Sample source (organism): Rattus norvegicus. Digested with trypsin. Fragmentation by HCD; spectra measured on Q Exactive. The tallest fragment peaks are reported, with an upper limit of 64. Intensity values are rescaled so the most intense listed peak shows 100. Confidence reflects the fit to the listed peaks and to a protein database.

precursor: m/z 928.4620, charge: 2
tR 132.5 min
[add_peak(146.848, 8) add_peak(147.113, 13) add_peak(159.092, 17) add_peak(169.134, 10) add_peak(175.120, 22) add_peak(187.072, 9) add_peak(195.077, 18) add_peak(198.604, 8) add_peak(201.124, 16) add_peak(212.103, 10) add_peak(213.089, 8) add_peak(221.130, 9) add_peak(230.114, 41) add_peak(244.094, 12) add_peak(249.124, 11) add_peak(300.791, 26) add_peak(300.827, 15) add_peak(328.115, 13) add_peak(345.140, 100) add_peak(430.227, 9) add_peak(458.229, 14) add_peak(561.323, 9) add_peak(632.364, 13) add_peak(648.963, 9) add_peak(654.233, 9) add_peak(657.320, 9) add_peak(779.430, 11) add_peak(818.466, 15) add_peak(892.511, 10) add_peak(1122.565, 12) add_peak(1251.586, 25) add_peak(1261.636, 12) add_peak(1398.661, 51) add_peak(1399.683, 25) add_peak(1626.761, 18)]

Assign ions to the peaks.
147.113,y1
561.323,y5
632.364,y6
779.430,y7
892.511,y8
1122.565,y10
1251.586,y11
1398.661,y12
1626.761,y14
230.114,b2
345.140,b3
458.229,b4
212.103,b2-18
213.089,b2-17
328.115,b3-17
430.227,a4
244.094,QD internal

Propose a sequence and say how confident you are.
TQDIFEDDIFATEAIK (prob. 90%)

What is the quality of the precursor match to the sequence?
The theoretical value, m/z 928.4516, yields a relative error of +11.2 ppm.

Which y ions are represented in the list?
y1, y5, y6, y7, y8, y10, y11, y12 and y14.